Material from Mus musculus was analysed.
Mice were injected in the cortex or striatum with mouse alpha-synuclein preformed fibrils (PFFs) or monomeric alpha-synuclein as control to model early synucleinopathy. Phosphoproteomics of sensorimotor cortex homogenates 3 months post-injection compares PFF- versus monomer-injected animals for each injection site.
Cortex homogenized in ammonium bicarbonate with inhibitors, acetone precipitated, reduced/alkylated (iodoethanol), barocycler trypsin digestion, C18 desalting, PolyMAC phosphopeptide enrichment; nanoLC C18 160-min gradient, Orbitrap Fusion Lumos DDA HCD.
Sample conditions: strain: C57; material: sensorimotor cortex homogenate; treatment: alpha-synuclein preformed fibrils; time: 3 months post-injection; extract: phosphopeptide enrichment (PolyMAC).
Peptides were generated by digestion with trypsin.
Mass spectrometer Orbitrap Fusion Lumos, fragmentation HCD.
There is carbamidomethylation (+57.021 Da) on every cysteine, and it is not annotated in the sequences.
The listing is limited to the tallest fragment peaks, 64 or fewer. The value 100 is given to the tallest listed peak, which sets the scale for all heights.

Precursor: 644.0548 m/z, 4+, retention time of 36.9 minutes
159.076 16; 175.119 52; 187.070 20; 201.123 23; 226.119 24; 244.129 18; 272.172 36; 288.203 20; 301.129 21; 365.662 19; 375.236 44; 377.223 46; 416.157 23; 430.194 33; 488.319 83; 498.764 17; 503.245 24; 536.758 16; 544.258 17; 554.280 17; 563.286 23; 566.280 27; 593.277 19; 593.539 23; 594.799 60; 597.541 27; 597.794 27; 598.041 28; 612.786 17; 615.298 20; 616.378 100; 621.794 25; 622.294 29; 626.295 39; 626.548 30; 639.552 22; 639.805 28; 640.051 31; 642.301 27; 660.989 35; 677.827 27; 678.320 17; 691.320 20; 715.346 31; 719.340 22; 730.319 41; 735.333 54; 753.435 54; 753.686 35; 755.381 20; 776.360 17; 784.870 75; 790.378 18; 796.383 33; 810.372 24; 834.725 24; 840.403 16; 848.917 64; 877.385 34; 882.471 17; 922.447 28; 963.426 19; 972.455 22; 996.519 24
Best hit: ADKDYHFKVDNDENEHQLSLR
Chance of being right: 99%
Other contenders: nothing close
Chemical formula: C110H165N33O39 | Calculated monoisotopic mass: 2572.1942 Da | Error: -1.6 ppm | Intensity explained: 78% | Cleavages seen: 19 of 20 | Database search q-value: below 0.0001 | Protein match: Nucleophosmin (Npm1, Q61937) | Location: 25-45 | Organism: Mus musculus | Precursor neutral mass: 2572.190 Da | Order taken from the database: N11-D12
Peak labels: 159.076 = a2, 175.119 = y1, 187.070 = b2, 201.123 = int. LS, 244.129 = int. DK, 288.203 = y2, 301.129 = int. YH, 365.662 = b6++, 375.236 = y3, 377.223 = y6++, 416.157 = int. DYH, 430.194 = b4, 488.319 = y4, 498.764 = y8++, 503.245 = b8++, 544.258 = b9-NH3++, 554.280 = y9-H2O++, 563.286 = y9++, 566.280 = y14+++, 597.541 = y19++++, 597.794 = y19++++ isotope, 598.041 = y19++++ 2nd isotope, 615.298 = y15+++, 616.378 = y5, 626.295 = y20++++, 626.548 = y20++++ isotope, 639.552 = parent-H2O++++, 639.805 = parent-NH3++++, 640.051 = parent-NH3++++ isotope, 660.989 = y16+++, 677.827 = y11++, 715.346 = y17+++, 730.319 = b6, 735.333 = y12++, 753.435 = y6, 753.686 = y18+++, 776.360 = y13-NH3++, 784.870 = y13++, 796.383 = y19+++, 834.725 = y20+++, 840.403 = y14-NH3++, 848.917 = y14++, 877.385 = b7, 882.471 = y7, 922.447 = y15++, 996.519 = y8